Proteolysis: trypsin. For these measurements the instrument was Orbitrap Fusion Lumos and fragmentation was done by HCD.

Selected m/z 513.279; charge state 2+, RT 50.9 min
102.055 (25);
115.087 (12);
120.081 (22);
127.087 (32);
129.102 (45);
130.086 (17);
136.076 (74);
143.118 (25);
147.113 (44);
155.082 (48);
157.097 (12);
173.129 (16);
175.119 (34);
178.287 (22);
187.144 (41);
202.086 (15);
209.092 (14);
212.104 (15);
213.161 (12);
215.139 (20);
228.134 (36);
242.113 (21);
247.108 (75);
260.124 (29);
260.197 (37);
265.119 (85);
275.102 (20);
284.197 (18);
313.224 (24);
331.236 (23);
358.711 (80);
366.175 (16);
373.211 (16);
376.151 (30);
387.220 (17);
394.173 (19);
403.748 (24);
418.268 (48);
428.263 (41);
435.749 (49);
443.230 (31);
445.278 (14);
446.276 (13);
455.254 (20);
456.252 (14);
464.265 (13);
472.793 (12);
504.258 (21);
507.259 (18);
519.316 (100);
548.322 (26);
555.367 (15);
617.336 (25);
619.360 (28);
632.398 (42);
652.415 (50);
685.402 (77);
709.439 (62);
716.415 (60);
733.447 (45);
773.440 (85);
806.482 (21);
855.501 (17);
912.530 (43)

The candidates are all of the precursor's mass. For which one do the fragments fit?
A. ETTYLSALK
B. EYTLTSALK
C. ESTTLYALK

B fits best. Totals of matched b and y ions: 4 for A, 7 for B and 3 for C.

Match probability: 0.99
Annotation: y5 at 519.316; a2 at 265.119; y7-NH3^2 at 358.711; imm(Y) at 136.076; y7-NH3 at 716.415; y4 at 418.268; y7 at 733.447; y1-H2O at 129.102; y1 at 147.113; y6 at 632.398; y2 at 260.197; b3-H2O at 376.151; int. TSA at 260.124; a1 at 102.055; y3-H2O at 313.224; y3 at 331.236; int. TSA-H2O at 242.113; b2-H2O at 275.102; y1-NH3 at 130.086; int. LTSA at 373.211